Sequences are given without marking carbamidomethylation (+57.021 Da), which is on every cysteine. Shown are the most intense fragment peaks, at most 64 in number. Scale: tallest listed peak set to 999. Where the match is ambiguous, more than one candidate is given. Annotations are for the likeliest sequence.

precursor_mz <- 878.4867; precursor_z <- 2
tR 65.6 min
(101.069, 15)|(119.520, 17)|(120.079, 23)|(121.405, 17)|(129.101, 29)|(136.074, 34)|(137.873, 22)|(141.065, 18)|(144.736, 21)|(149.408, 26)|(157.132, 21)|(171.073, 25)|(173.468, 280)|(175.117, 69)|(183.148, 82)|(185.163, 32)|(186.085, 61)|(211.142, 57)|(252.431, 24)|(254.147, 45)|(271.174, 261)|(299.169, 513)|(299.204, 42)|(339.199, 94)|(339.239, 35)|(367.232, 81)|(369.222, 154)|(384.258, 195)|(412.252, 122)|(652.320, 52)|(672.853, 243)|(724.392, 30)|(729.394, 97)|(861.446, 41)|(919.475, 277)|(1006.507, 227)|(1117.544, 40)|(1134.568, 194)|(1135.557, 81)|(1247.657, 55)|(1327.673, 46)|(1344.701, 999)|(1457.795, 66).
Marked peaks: 175.117 [y1 +R]; 652.320 [y6]; 919.475 [y9 +PAV]; 1006.507 [y10 +S]; 1134.568 [y11 +Q]; 1247.657 [y12 +I]; 1344.701 [y13 +P]; 672.853 [y13++]; 1457.795 [y14 +L]; 729.394 [y14++]; 186.085 [b3 +GGA]; 299.169 [b4 +I]; 412.252 [b5 +L]; 1117.544 [y11-NH3]; 1327.673 [y13-NH3]; 271.174 [a4]; 384.258 [a5]; 183.148 [internal LP-CO]; 211.142 [internal LP]; 339.199 [internal PIQ]; 101.069 [immonium Q]
Sequence: GGAILPIQSPAVTTTSSR, probability 99%
PTMs: none | Chemical formula: C75H130N22O26 | Calculated mass: 1754.9527 Da | Bond coverage: 9 of 17 | Species: Labeo rohita

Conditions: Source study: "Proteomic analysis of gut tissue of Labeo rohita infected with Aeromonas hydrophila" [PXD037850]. The sample under study is from Labeo rohita. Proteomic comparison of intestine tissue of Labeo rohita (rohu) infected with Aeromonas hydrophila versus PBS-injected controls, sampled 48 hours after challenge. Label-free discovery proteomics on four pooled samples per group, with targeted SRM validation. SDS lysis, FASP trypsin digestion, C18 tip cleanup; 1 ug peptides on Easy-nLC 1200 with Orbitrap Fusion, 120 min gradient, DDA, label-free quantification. Recorded for this sample: material: intestine tissue; treatment: vehicle (PBS injection); time: 48 hours post infection. Proteins were cut into peptides with trypsin. Instrument and fragmentation method: Orbitrap Fusion, HCD.